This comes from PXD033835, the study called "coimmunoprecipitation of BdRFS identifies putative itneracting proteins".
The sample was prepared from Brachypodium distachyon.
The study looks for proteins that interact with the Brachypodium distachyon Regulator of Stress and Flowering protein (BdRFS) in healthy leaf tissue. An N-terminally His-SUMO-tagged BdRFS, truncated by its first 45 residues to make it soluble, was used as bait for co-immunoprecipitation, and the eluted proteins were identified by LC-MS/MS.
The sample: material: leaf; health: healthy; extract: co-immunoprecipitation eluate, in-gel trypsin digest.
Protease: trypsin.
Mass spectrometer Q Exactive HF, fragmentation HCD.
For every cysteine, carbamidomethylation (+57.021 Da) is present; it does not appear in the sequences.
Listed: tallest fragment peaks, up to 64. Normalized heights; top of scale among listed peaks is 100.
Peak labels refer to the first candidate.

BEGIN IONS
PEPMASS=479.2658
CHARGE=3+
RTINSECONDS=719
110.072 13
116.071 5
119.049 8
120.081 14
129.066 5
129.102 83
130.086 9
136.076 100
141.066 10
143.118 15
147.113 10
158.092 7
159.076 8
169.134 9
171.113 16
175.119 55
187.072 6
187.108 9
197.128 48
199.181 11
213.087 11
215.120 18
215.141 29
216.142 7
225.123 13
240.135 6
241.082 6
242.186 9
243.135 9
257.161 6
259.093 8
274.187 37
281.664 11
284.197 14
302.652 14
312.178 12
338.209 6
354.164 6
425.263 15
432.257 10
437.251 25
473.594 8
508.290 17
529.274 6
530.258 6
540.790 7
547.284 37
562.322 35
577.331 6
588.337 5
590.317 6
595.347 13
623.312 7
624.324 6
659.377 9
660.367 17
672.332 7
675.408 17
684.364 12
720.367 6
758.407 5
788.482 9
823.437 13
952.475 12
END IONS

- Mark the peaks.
  147.113 -> y1 +K | 432.257 -> y3 +RE | 547.284 -> y4 +D | 660.367 -> y5 +I | 823.437 -> y6 +Y | 952.475 -> y7 +E | 540.790 -> y8^2 +K | 243.135 -> b2 +EL | 129.102 -> y1-18 | 130.086 -> y1-17 | 529.274 -> y4-18 | 530.258 -> y4-17 | 225.123 -> b2-18 | 338.209 -> b3-18 | 595.347 -> b5-18 | 758.407 -> b6-18 | 215.141 -> a2 | 473.594 -> p-17^3 | 136.076 -> Imm-Y

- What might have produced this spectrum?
  ELLKEYIDREK
Est. probability: 99%

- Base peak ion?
  m/z 136.076 represents Imm-Y, namely the immonium ion of tyrosine.

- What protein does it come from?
  Uncharacterized protein (LOC100839581, I1GTI2), residues 248 to 258.

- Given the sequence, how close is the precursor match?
  By calculation the m/z is 479.2646, which means an error of +2.6 ppm.